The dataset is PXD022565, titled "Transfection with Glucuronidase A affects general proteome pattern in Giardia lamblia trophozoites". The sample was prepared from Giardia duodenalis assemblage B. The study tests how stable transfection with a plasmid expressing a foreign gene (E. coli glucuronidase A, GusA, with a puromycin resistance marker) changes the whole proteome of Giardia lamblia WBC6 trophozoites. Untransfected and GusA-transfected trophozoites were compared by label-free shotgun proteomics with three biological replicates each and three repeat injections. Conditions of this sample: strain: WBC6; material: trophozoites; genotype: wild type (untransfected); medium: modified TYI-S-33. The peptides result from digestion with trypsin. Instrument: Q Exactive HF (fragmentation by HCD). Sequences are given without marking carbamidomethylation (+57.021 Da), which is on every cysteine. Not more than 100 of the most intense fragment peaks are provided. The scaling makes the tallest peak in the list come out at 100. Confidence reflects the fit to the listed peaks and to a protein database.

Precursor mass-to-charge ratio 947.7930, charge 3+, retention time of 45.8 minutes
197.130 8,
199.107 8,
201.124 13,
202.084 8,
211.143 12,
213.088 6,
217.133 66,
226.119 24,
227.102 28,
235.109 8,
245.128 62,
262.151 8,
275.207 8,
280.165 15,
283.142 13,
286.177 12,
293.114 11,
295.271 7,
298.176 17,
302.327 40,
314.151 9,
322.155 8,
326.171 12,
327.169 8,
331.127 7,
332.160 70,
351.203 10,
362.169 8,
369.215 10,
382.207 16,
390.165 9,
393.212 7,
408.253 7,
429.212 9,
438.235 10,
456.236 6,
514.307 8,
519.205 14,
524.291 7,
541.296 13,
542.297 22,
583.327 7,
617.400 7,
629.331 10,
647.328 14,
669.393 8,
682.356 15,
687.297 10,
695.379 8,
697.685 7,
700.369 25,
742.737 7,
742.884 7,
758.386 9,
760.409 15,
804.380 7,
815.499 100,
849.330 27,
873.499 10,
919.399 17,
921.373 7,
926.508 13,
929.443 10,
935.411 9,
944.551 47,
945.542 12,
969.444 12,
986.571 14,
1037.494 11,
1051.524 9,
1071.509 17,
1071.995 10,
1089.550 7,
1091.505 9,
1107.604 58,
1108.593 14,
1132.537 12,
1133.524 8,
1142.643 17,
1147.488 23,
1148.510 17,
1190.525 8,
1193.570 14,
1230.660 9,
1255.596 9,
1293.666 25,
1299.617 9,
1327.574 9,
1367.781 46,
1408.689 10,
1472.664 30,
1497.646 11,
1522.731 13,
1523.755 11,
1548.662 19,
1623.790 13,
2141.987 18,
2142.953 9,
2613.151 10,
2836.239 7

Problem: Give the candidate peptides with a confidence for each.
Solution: PFSPISAPEYETNDWYEPTASALKK
Confidence in the match: 99%

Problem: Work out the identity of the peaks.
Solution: 199.11 int PT; 201.12 int IS; 211.14 int PI; 217.13 a2; 227.10 int PE; 235.11 int FS; 245.13 b2; 275.21 y2; 280.17 int SPI-H2O; 293.11 int EY; 298.18 int SPI; 314.15 b3-H2O; 331.13 int TND; 332.16 b3; 369.22 int PISA; 390.17 int PEY; 408.25 y8²⁺; 429.21 b4; 519.21 int PEYE; 524.29 b5-H2O; 541.30 int PTASAL; 542.30 b5; 617.40 y6; 629.33 b6; 682.36 b7-H2O; 700.37 b7; 815.50 y8; 944.55 y9; 1071.51 y18²⁺; 1107.60 y10; 1255.60 y22²⁺; 1293.67 y11; 1408.69 y12; 1522.73 y13; 1548.66 b14; 1623.79 y14; 2141.99 y18

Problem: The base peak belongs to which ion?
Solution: The ion at m/z 815.499 is y8, corresponding to the last 8 residues (PTASALKK), charge 1+.

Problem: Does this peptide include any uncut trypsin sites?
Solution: Cleavage did not occur after K24; the total is 1.

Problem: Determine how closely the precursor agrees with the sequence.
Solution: The calculated m/z comes out at 947.7921, for an error of +0.9 ppm.